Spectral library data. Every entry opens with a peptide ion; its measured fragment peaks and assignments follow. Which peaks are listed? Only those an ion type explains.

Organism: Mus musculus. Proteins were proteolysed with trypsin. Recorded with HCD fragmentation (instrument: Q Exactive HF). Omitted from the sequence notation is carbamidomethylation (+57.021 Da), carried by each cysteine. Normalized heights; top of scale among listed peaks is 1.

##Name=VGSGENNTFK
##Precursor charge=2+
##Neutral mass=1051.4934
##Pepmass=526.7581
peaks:
120.081 = 0.19 <F immonium>
129.103 = 1.00 <a2>
130.087 = 0.46 <y1-NH3>
147.113 = 0.39 <y1>
157.097 = 0.23 <b2>
226.119 = 0.10 <b3-H2O>
294.181 = 0.11 <y2>
395.229 = 0.06 <y3>
509.274 = 0.13 <y4>
623.316 = 0.18 <y5>
809.380 = 0.11 <y7>
896.414 = 0.10 <y8>
935.421 = 0.08 <y9-H2O>
953.434 = 0.21 <y9>
Confidence in the match: high

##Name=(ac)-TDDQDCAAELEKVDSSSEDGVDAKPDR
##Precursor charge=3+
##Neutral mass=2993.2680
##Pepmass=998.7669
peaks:
116.071 = 0.13 <a1>
144.066 = 0.18 <b1>
175.119 = 0.59 <y1>
185.056 = 0.09 <int(DS-H2O)>
201.087 = 0.08 <int(AE)>
203.067 = 0.20 <int(DS)>
213.087 = 0.08 <int(PD)>
217.083 = 0.05 <int(SE)>
231.061 = 0.35 <int(DD)>
240.134 = 0.18 <int(EK-H2O)>
241.082 = 0.34 <b2-H2O>
243.134 = 0.07 <int(EL)>
244.093 = 0.20 <int(DQ)>
258.145 = 0.13 <int(EK)>
272.124 = 0.11 <int(AAE)>
290.146 = 0.05 <y2>
351.182 = 0.06 <y6++>
356.110 = 0.12 <b3-H2O>
357.214 = 0.04 <int(EKV)>
359.120 = 0.29 <int(DDQ)>
370.172 = 0.06 <y3-NH3>
374.120 = 0.22 <b3>
387.199 = 1.00 <y3>
418.139 = 0.06 <int(DCAA)>
429.229 = 0.05 <y8++>
443.216 = 0.05 <int(AELE)>
474.147 = 0.19 <int(DDQD)>
484.168 = 0.05 <b4-H2O>
500.271 = 0.05 <int(ELEK)>
502.178 = 0.10 <b4>
515.295 = 0.26 <y4>
586.332 = 0.84 <y5>
599.194 = 0.21 <b5-H2O>
617.205 = 0.18 <b5>
701.358 = 0.38 <y6>
759.227 = 0.05 <b6-H2O>
777.235 = 0.06 <b6>
800.427 = 0.05 <y7>
848.272 = 0.08 <b7>
857.447 = 0.50 <y8>
919.304 = 0.05 <b8>
972.475 = 0.27 <y9>
1101.519 = 0.10 <y10>
1188.548 = 0.13 <y11>
1189.552 = 0.14 <y22++>
1275.576 = 0.08 <y12>
1362.609 = 0.25 <y13>
1459.632 = 0.06 <y14-H2O>
1460.635 = 0.06 <y14-H2O iso1>
1477.636 = 0.17 <y14>
1478.639 = 0.19 <y14 iso1>
1576.700 = 0.10 <y15>
1577.706 = 0.18 <y15 iso1>
Confidence in the match: high

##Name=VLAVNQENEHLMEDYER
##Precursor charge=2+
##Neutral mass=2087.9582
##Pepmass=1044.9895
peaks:
175.119 = 0.49 <y1>
185.165 = 0.52 <a2>
213.160 = 1.00 <b2>
284.197 = 0.78 <b3>
467.226 = 0.50 <y3>
582.253 = 0.23 <y4>
711.295 = 0.29 <y5>
842.335 = 0.23 <y6>
843.337 = 0.24 <y6 iso1>
955.422 = 0.17 <y7>
1092.481 = 0.17 <y8>
Confidence in the match: high

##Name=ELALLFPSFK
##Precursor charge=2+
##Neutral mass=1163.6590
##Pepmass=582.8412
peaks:
120.081 = 1.00 <F immonium>
129.103 = 0.56 <y1-H2O>
130.086 = 0.32 <y1-NH3>
147.113 = 0.21 <y1>
215.140 = 0.87 <a2>
225.123 = 0.20 <b2-H2O>
243.134 = 0.38 <b2>
294.182 = 0.18 <y2>
381.214 = 0.15 <y3>
478.267 = 0.54 <y4>
625.336 = 0.28 <y5>
Confidence in the match: high